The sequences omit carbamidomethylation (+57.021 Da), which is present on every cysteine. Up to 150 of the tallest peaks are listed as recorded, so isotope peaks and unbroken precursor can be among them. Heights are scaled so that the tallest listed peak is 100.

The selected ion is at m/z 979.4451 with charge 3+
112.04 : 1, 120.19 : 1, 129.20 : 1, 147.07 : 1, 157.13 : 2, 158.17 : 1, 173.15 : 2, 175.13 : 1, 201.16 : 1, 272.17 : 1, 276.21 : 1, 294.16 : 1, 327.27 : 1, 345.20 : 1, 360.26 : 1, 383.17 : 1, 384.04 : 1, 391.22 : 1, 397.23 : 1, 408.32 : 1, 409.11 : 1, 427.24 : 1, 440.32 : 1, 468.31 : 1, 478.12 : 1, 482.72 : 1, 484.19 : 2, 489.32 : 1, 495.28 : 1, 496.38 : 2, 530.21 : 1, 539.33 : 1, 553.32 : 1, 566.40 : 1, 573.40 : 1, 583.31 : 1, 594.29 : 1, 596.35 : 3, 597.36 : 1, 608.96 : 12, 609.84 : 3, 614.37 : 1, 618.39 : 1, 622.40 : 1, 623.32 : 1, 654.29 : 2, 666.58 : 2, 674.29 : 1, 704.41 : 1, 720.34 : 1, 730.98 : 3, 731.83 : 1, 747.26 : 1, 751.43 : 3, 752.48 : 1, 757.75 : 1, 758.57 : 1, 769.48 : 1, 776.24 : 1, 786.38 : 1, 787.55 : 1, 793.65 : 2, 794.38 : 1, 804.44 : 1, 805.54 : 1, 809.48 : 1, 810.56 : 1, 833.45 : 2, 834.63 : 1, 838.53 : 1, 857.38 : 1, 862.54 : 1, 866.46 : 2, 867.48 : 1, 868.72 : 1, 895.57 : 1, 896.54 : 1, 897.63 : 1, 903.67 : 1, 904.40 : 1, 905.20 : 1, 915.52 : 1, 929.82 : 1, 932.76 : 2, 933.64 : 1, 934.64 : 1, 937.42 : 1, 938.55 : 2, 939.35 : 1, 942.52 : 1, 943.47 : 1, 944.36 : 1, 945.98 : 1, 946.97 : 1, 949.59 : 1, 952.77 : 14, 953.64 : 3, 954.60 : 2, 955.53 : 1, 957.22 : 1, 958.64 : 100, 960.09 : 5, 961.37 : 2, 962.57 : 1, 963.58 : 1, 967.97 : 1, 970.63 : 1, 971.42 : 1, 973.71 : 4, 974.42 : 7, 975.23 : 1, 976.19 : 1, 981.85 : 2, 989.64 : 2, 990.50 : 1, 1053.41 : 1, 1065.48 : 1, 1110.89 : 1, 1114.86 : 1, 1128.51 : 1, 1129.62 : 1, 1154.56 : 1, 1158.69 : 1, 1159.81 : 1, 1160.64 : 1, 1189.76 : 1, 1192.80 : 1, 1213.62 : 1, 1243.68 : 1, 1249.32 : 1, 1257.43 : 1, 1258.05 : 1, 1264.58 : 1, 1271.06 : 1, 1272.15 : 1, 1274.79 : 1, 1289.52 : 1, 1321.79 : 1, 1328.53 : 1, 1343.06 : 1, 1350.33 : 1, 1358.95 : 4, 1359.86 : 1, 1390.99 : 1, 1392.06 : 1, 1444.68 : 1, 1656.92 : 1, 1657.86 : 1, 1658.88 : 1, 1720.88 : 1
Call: RPAAVASGQGSM(+15.99)FAEEDARGQGEEEAGGR 0.90
PTMs: oxidation on M12 | Explained intensity: 9% | Bonds covered: 2 of 28 | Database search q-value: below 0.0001 | Protein match: Proteophosphoglycan PPG1 (PPG1, A0A125YQC7) | Protein positions: 1196-1224 | Taxon: Toxoplasma gondii
What each peak is: 608.96 = y12^2+ | 973.71 = precursor-H2O^3+ | 974.42 = b19^2+ | 989.64 = y10 | 990.50 = y10 isotope

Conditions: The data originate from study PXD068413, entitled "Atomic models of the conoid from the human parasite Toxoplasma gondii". The biological material was derived from Toxoplasma gondii. Digestion protease: trypsin. These spectra were measured on Orbitrap Eclipse. The fragment scans are low resolution (about ±0.5 m/z).